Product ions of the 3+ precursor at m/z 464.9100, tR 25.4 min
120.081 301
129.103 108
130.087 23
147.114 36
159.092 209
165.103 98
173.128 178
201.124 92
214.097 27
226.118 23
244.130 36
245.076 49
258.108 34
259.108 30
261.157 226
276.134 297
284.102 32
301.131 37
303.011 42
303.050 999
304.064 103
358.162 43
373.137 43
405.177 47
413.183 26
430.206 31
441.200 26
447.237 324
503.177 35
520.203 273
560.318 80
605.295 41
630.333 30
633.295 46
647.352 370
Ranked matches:
1. FQEDIISIWNK (confidence 99%)
PTMs: none
Chemical formula: C65H97N15O19
Precursor error: -0.2 ppm
Explained intensity: 69%
Cleavages seen: 9 of 10
Source protein: Eukaryotic translation initiation factor 4E type 2 (EIF4E2, O60573)
Residues: 175-185
Organism: Homo sapiens
Residues whose order the peaks leave open: F1-Q2
Assigned peaks:
m/z 647.352: y5
m/z 447.237: y3
m/z 120.081: imm. F
m/z 276.134: b2
m/z 520.203: b4
m/z 261.157: y2
m/z 159.092: imm. W
m/z 173.128: internal IS-28
m/z 129.103: y1-18
m/z 201.124: internal IS
m/z 560.318: y4
m/z 245.076: internal ED
m/z 405.177: b3
m/z 633.295: b5
m/z 358.162: internal EDI
m/z 373.137: internal QED
m/z 605.295: a5
m/z 301.131: internal WN
m/z 244.130: y2-17
m/z 147.114: y1
m/z 503.177: b4-17
m/z 258.108: internal QE
m/z 430.206: y3-17
m/z 630.333: y5-17
m/z 259.108: b2-17
m/z 130.087: y1-17

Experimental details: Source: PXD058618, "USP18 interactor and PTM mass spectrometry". The biological source of the sample is Homo sapiens. Conditions of this sample: strain: HEK293T; material: cells (immunoprecipitate gel band); extract: anti-FLAG immunoprecipitation. The proteins were cleaved with trypsin. Instrument = Q Exactive HF; fragmentation = HCD.